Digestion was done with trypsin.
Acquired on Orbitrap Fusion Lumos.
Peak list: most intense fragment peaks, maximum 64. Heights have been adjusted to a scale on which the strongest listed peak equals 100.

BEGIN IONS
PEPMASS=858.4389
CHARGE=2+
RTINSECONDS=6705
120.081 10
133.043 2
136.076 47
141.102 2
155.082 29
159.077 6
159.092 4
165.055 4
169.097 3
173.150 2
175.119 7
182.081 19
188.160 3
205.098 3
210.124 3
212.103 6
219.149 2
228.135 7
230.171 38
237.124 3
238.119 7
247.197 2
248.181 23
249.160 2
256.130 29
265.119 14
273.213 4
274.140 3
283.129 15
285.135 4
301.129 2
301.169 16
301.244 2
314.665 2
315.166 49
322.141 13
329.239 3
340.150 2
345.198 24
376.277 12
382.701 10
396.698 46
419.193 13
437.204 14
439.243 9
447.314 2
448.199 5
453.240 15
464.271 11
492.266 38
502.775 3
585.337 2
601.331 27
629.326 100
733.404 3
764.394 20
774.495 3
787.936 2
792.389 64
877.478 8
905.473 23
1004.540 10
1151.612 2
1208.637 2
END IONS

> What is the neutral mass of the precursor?
Mass (neutral) 1714.863 Da, computed as (m/z − 1.00728) × 2.

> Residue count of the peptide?
Residues: 13.

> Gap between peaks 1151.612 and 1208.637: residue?
The difference is 57.025, which corresponds to glycine (G), residue mass 57.021.

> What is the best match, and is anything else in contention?
(tmt)-DFHYIVFGAPGTY
Chance of being right: 99%

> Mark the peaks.
182.081 -> y1 | 283.129 -> y2 | 340.150 -> y3 | 437.204 -> y4 | 345.198 -> b1 | 492.266 -> b2 | 629.326 -> b3 | 792.389 -> b4 | 905.473 -> b5 | 1004.540 -> b6 | 502.775 -> b6(2+) | 1151.612 -> b7 | 1208.637 -> b8 | 265.119 -> y2-H2O | 322.141 -> y3-H2O | 419.193 -> y4-H2O | 464.271 -> a2 | 601.331 -> a3 | 764.394 -> a4 | 877.478 -> a5 | 141.102 -> internal AP-CO | 155.082 -> internal PG | 159.077 -> internal GT | 169.097 -> internal AP | 205.098 -> internal FG | 238.119 -> internal PGT-H2O | 256.130 -> internal PGT | 285.135 -> internal FH | 301.129 -> internal HY | 448.199 -> internal FHY | 120.081 -> immonium F | 136.076 -> immonium Y | 230.171 -> tag ion

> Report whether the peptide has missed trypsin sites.
No site was missed.